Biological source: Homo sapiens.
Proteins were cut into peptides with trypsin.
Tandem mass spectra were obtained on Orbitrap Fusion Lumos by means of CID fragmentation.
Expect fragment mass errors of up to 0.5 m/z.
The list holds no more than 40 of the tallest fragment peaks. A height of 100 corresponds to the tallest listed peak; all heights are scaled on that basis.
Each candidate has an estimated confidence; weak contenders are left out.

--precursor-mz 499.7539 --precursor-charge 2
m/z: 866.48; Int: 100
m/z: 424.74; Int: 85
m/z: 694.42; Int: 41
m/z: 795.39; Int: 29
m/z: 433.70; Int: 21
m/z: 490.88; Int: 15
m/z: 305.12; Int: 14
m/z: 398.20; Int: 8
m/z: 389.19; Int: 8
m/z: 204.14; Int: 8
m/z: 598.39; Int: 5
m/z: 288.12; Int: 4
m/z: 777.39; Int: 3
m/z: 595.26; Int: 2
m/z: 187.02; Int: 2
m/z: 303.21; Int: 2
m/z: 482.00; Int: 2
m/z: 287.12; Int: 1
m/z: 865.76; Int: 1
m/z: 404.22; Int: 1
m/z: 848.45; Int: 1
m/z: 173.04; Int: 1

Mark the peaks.
y2 = 204.14; y3 = 305.12; y4 = 404.22; b3 = 595.26; b4 = 694.42; b5 = 795.39; b6 = 866.48; y2-NH3 = 187.02; y3-H2O = 287.12; y3-NH3 = 288.12; b5-H2O = 777.39; b6-H2O = 848.45; precursor-H2O++ = 490.88

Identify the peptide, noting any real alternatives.
(tmt)-DYSVTAN
Match confidence: 99%
Lower-ranked matches: none close

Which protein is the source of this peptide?
L-lactate dehydrogenase B chain (LDHB, P07195), residues 83 to 89.

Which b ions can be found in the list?
b3, b4, b5 and b6.